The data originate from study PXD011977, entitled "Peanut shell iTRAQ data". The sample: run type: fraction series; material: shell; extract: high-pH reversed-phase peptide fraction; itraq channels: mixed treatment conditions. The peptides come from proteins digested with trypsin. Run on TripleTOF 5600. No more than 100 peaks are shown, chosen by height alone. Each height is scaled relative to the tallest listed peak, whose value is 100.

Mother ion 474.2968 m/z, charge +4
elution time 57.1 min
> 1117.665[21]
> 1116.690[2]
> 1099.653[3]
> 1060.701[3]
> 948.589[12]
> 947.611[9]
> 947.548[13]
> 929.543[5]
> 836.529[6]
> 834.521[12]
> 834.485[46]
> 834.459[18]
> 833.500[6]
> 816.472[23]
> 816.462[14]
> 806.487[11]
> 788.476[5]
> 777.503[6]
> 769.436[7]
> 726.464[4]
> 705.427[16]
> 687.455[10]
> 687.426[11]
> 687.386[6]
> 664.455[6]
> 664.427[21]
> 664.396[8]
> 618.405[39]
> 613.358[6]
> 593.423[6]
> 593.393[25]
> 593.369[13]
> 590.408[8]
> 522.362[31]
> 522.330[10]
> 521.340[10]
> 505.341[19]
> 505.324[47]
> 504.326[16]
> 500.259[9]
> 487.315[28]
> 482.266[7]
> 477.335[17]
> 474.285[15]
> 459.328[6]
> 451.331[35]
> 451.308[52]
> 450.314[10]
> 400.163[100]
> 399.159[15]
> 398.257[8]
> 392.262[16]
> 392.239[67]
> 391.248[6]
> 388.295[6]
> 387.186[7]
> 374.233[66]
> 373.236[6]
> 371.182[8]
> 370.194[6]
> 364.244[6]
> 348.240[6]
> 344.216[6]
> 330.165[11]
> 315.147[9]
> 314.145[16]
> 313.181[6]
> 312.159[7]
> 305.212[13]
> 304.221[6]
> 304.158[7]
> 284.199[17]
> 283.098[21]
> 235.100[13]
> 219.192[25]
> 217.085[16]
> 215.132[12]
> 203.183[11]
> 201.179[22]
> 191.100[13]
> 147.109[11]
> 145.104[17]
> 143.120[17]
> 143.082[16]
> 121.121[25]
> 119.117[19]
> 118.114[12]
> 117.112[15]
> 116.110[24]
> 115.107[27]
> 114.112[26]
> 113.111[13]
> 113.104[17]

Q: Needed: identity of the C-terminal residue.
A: Lysine, i.e. K.

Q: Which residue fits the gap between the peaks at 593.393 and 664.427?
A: The residue mass of alanine (A) is 71.037, which matches the gap of 71.034.

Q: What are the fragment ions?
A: 113.10 reporter ion, 113.11 reporter ion, 114.11 reporter ion, 115.11 reporter ion, 116.11 reporter ion, 117.11 reporter ion, 118.11 reporter ion, 119.12 reporter ion, 121.12 reporter ion, 305.21 tag ion, 313.18 int GIAA, 330.17 int LSE, 364.24 a1, 392.24 b1, 451.31 y1, 477.34 a2, 487.32 b2-H2O, 505.32 b2, 522.33 y8-NH3++, 522.36 y2, 590.41 a3, 593.39 y3, 618.41 b3, 664.43 y4, 687.43 b4-H2O, 705.43 b4, 777.50 y5, 806.49 a5, 816.47 b5-H2O, 834.49 b5, 834.52 y6, 929.54 b6-H2O, 947.55 b6, 947.61 y7, 1060.70 y8, 1099.65 b8-H2O, 1117.67 b8

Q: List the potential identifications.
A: (+304.21)-SILSEILGIAAAK(+304.21)
Confidence: 99%
Also possible: none

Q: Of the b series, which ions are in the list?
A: b1, b2, b3, b4, b5, b6 and b8.

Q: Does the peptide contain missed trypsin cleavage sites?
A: No, none.

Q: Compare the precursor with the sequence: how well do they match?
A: Theoretical m/z 474.3013; mass error -9.4 ppm.